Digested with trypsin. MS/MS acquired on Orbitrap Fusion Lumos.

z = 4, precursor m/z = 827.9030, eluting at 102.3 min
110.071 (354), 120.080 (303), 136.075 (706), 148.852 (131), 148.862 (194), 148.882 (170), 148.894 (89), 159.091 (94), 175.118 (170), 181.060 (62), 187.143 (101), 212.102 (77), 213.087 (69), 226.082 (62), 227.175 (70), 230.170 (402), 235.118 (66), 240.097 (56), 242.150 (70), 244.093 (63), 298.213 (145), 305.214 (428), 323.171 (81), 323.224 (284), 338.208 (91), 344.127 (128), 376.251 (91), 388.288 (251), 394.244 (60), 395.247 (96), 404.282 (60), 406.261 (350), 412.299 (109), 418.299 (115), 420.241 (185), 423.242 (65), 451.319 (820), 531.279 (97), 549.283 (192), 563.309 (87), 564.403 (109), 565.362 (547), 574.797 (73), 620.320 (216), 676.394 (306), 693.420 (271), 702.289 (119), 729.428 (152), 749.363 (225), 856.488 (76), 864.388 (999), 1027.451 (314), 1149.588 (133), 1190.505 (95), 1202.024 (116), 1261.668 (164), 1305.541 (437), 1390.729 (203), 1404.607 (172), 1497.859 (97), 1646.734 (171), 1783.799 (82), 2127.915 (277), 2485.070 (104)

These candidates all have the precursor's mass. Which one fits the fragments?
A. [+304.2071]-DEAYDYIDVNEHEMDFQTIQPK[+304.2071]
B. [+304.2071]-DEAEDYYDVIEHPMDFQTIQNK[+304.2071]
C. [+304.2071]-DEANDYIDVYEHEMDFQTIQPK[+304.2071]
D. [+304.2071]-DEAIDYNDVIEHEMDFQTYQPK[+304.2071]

Candidate B. Per candidate, the matched b and y ions number 4 for A, 14 for B, 4 for C and 4 for D.

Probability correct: 99%
Assignments: 110.071 (H immonium), 120.080 (F immonium), 136.075 (Y immonium), 235.118 (internal HP), 242.150 (internal IQ), 305.214 (whole tag), 344.127 (internal PMD), 420.241 (b1), 451.319 (y1), 549.283 (b2), 565.362 (y2), 620.320 (b3), 676.394 (y3-NH3), 693.420 (y3), 749.363 (b4), 864.388 (b5), 1027.451 (b6), 1190.505 (b7), 1305.541 (b8), 1404.607 (b9), 1646.734 (b11), 1783.799 (b12), 2485.070 (b18-H2O)